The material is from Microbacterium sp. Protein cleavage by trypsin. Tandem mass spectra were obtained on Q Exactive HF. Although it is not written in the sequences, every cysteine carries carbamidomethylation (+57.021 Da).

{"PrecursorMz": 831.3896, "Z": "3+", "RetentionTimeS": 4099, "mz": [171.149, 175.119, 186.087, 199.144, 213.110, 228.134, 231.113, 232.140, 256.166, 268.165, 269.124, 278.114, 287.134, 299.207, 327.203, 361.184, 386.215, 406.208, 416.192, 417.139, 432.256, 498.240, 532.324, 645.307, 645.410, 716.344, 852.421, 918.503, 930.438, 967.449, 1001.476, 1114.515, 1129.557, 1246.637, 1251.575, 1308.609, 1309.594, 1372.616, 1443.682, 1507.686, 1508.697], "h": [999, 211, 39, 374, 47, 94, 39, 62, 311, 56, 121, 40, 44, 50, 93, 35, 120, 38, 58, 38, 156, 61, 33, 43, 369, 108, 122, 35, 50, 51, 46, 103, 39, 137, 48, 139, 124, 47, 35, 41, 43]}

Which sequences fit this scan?
1. AGGTFPAVYNAANEQAVDAFHEGR	0.99

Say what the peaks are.
175.119 is y1 | 186.087 is b3 | 232.140 is y2 | 268.165 is internal PAV | 269.124 is b4-H2O | 287.134 is b4 | 361.184 is y3 | 416.192 is y7^2 | 498.240 is y4 | 645.307 is y5 | 716.344 is y6 | 930.438 is y8 | 1001.476 is y9 | 1129.557 is y10 | 1372.616 is y12 | 1443.682 is y13

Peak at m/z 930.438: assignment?
The signal at m/z 930.438 corresponds to y8, namely the last 8 residues (VDAFHEGR), charge 1+.

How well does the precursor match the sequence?
A theoretical m/z of 831.3912 puts the error at -1.9 ppm.